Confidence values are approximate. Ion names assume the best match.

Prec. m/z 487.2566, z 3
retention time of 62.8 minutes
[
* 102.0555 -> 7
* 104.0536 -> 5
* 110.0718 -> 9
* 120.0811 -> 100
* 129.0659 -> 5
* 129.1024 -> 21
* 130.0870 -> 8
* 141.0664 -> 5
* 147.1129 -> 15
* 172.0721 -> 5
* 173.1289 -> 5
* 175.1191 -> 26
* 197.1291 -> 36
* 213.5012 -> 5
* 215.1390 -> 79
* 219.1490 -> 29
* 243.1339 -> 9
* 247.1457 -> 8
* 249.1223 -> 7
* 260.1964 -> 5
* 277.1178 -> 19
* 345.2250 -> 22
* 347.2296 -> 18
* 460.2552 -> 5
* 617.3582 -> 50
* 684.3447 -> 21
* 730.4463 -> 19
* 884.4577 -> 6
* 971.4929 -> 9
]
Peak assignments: 102.0555: E immonium | 110.0718: H immonium | 120.0811: F immonium | 175.1191: y1 | 215.1390: int(EI-28) | 219.1490: a2 | 243.1339: int(EI) | 247.1457: b2 | 249.1223: int(FE-28) | 277.1178: int(FE) | 345.2250: y3 | 460.2552: y4 | 684.3447: y6 | 884.4577: y8 | 971.4929: y9
ID: VFEISTVSHDGLR
How sure: very strong, 99%
Close rivals: none in contention
Formula: C64H102N18O21
Precursor error: +0.9 ppm
Share of listed intensity explained: 64%

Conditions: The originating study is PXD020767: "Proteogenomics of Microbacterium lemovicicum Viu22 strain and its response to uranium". The origin of the sample is Microbacterium sp. LEw-1055. The sample: strain: Viu22. Proteins were subjected to digestion with trypsin. The instrument used was Q Exactive HF.